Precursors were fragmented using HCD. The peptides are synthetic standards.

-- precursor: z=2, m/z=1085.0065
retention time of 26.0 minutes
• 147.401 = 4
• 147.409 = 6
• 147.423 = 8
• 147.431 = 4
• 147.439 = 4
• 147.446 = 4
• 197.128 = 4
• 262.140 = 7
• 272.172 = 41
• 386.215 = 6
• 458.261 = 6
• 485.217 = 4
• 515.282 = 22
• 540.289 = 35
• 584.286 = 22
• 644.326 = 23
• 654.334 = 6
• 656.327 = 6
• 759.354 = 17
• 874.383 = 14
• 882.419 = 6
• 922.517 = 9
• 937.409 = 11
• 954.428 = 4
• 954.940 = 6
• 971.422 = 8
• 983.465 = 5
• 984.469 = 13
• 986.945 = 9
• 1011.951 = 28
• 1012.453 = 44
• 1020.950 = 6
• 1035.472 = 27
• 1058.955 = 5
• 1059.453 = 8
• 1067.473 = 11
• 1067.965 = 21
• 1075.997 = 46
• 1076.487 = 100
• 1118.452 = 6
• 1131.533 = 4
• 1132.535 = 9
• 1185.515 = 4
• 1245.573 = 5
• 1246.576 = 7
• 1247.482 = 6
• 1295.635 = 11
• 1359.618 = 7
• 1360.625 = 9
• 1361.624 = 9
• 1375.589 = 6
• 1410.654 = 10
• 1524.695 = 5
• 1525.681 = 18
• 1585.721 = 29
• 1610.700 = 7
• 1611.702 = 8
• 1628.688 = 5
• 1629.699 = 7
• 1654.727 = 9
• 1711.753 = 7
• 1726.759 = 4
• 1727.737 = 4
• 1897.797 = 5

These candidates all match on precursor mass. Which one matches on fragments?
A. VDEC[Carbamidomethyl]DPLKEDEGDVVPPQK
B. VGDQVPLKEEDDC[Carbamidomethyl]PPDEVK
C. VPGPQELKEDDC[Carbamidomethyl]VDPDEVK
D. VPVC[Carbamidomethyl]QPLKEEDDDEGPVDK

D
Looking at matched b and y ions, we get 2 for A, 2 for B, 4 for C and 23 for D.

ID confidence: 99%
Peaks accounted for: 197.128 (b2) | 262.140 (y2) | 458.261 (y4) | 485.217 (internal PVC[Carbamidomethyl]Q) | 515.282 (y5) | 584.286 (b5) | 644.326 (y6) | 759.354 (y7) | 874.383 (y8) | 922.517 (b8) | 937.409 (y16^2) | 954.428 (b17^2) | 986.945 (y17^2) | 1011.951 (b18^2) | 1012.453 (b18^2 isotope) | 1035.472 (y18^2) | 1075.997 (prec-18^2) | 1076.487 (prec-17^2) | 1118.452 (y10) | 1247.482 (y11) | 1295.635 (b11) | 1375.589 (y12) | 1410.654 (b12) | 1525.681 (b13) | 1585.721 (y14) | 1654.727 (b14) | 1711.753 (b15)
Likely also present: LNSQDSYNNFTNNNPGNPR, 2+, precursor 1083.48. Ions: 272.172 (y2) | 386.215 (y3) | 540.289 (y5) | 654.334 (y6) | 882.419 (y8) | 983.465 (y9)